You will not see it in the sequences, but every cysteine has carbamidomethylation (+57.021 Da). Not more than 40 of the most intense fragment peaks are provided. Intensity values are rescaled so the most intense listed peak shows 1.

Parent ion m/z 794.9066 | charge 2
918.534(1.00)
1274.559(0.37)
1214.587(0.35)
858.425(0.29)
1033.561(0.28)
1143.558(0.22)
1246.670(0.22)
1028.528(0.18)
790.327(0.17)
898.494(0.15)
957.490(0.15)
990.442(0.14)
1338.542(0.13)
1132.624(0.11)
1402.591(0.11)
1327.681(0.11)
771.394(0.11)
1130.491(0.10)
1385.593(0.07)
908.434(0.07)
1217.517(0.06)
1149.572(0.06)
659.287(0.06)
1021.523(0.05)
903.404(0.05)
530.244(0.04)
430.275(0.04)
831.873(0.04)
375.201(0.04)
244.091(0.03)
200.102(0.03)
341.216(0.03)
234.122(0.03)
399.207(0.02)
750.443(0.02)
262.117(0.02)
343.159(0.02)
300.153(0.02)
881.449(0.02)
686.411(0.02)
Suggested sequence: NFLADAVSPEDALAR (0.99)
Monoisotopic mass: 1587.7893 Da | Error: +5.9 ppm | Backbone bonds with an ion: 8 of 14 | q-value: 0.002 | Protein match: RNA helicase (PPAR00522_LOCUS5932, A0A7S0UVH6) | Residues: 511-525
Explained peaks: 430.28 (y4); 771.39 (y7 +PED); 858.43 (y8 +S); 957.49 (y9 +V); 1028.53 (y10 +A); 1143.56 (y11 +D); 1214.59 (y12 +A); 1327.68 (y13 +L); 262.12 (b2 +NF); 375.20 (b3 +L); 234.12 (a2); 300.15 (int LAD)

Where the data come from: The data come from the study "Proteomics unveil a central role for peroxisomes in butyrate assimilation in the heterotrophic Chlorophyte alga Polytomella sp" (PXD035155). The biological source of the sample is Polytomella sp. SAG 198.80. Sample details: strain: SAG 198.80; material: cells; medium: HAP medium with acetate (1 gC/L); time: exponential growth phase. Protein cleavage by trypsin. The instrument was Q Exactive HF.